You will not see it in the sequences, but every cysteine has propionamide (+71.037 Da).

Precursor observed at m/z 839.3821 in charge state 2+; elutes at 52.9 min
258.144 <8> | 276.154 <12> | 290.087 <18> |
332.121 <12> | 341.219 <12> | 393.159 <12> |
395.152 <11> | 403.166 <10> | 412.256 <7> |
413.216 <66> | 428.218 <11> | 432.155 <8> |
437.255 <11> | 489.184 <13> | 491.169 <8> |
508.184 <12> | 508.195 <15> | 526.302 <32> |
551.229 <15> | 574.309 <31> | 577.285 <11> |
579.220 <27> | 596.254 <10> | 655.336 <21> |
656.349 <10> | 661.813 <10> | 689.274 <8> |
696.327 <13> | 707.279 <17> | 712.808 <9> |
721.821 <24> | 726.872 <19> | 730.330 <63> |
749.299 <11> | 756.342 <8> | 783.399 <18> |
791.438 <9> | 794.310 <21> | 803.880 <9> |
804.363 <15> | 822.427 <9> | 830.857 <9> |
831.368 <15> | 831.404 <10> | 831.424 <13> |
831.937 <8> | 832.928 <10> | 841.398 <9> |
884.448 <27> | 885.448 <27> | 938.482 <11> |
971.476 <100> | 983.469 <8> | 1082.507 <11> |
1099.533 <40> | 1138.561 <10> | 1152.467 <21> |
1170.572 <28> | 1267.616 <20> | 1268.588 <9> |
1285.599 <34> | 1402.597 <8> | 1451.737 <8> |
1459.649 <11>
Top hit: AFCDAQSTQEIHEK
Chance of being right: 0.99
Molecular formula: C70H108N20O26S | Mass error: +1.9 ppm | Intensity explained: 62% | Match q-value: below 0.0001 | Precursor neutral mass: 1676.750 Da | Specificity: one end was not made by the enzyme
Ion assignments: 276.154 (y2); 413.216 (y3); 526.302 (y4); 655.336 (y5); 783.399 (y6); 884.448 (y7); 971.476 (y8); 1099.533 (y9); 1170.572 (y10); 1285.599 (y11); 1459.649 (y12); 730.330 (y12++); 393.159 (b3); 508.184 (b4); 579.220 (b5); 707.279 (b6); 794.310 (b7); 1152.467 (b10); 1402.597 (b12); 258.144 (y2-H2O); 1082.507 (y9-NH3); 577.285 (y10-NH3++); 1268.588 (y11-NH3); 721.821 (y12-NH3++); 689.274 (b6-H2O); 551.229 (a5); 830.857 (p-NH3++); 885.448 (y7 isotope)

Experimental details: Sample organism: Homo sapiens. The sample: material: cerebral cortex; clinical group: chronic traumatic encephalopathy; extract: sarkosyl-insoluble fraction. Digestion protease: trypsin. Instrument: timsTOF Pro.